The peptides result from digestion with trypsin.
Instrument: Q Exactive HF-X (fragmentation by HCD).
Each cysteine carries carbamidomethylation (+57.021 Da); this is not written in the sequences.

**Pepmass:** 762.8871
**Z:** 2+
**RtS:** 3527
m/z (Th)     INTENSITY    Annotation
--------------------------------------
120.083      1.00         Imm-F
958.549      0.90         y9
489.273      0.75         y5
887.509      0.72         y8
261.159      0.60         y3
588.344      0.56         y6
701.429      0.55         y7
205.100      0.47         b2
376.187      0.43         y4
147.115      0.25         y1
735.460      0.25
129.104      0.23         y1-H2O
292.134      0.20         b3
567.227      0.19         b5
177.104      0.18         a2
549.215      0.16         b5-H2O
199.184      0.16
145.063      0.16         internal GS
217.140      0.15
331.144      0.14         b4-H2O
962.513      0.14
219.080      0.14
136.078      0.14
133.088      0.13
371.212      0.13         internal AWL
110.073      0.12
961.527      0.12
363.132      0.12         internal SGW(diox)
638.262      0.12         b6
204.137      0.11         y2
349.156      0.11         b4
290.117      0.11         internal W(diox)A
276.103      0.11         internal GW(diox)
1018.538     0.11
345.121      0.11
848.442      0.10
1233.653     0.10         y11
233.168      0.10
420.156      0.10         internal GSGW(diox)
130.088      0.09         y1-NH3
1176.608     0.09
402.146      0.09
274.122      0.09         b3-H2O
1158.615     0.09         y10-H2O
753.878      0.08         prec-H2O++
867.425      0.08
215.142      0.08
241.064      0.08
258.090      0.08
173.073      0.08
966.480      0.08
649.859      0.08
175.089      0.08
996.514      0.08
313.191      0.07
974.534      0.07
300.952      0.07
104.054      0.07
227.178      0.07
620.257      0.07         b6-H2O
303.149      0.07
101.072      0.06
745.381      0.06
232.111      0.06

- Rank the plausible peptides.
  FGSGW(diox)AWLVLDGGK
Confidence: 90%

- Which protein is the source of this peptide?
  Superoxide dismutase (CKN69_12315, A0A2R8A1D1, Carnobacterium divergens), residues 127 to 140; the same sequence is also encoded elsewhere (other genes: 3).